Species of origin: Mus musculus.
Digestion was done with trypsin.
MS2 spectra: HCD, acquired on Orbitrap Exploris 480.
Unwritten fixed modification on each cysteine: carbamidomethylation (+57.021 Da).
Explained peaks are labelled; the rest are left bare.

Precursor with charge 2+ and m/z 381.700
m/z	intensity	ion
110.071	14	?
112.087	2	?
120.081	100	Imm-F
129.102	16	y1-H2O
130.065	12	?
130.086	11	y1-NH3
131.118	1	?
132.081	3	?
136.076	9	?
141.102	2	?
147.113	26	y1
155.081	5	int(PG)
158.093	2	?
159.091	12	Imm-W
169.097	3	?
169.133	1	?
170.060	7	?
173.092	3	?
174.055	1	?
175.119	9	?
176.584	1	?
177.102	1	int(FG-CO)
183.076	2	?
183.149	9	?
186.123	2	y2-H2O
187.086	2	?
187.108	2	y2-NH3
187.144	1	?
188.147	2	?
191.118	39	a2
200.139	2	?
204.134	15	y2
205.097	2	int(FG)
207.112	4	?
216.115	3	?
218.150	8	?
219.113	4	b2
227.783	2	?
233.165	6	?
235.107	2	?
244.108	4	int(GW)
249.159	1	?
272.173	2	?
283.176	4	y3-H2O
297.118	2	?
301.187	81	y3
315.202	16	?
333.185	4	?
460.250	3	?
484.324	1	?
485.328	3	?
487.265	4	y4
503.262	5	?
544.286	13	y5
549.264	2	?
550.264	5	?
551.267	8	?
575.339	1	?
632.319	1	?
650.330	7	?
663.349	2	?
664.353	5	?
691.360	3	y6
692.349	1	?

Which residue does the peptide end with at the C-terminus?
Lysine, K.

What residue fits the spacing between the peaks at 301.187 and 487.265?
The separation is 186.078, consistent with tryptophan (W) at residue mass 186.079.

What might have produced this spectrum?
AFGWPGK, 99%

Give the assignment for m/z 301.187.
m/z: 301.187 | Ion: y3 | Description: the last 3 residues (PGK), charge 1+